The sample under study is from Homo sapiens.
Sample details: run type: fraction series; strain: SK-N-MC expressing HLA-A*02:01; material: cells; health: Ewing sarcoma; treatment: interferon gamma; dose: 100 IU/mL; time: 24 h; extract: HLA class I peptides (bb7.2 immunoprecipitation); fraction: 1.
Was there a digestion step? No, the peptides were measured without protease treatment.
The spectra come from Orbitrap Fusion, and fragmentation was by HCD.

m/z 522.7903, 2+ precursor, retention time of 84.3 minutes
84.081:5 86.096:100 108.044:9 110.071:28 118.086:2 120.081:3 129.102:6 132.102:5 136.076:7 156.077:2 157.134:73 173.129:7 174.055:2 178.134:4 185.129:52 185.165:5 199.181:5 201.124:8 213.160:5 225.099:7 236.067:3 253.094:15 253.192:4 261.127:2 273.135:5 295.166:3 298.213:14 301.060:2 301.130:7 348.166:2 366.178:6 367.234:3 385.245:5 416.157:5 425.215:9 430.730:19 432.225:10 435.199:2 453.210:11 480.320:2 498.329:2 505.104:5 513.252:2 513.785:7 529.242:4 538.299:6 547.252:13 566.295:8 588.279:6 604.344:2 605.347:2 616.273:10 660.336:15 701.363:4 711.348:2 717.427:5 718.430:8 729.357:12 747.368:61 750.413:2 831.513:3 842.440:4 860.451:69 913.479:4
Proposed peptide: ALLSLDHYI - 99%
Molecular formula: C49H77N11O14
Precursor mass error: +0.9 ppm
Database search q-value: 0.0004
Protein match: G-protein coupled receptor 146 (GPR146, Q96CH1)
Residues: 121-129
Species: Homo sapiens
Neutral mass: 1043.566 Da
What each peak is: 86.096 imm. L/I, 110.071 imm. H, 132.102 y1, 136.076 imm. Y, 157.134 a2, 173.129 internal-LS-CO, 185.129 b2, 201.124 internal-LS, 225.099 internal-DH-CO, 253.094 internal-DH, 273.135 internal-HY-CO, 295.166 y2, 298.213 b3, 301.130 internal-HY, 366.178 internal-LDH, 367.234 b4-H2O, 385.245 b4, 416.157 internal-DHY, 430.730 y7++, 432.225 y3, 453.210 internal-SLDH, 480.320 b5-H2O, 498.329 b5, 513.785 parent-H2O++, 529.242 y4-H2O, 547.252 y4, 660.336 y5, 729.357 y6-H2O, 747.368 y6, 750.413 b7, 842.440 y7-H2O, 860.451 y7, 913.479 b8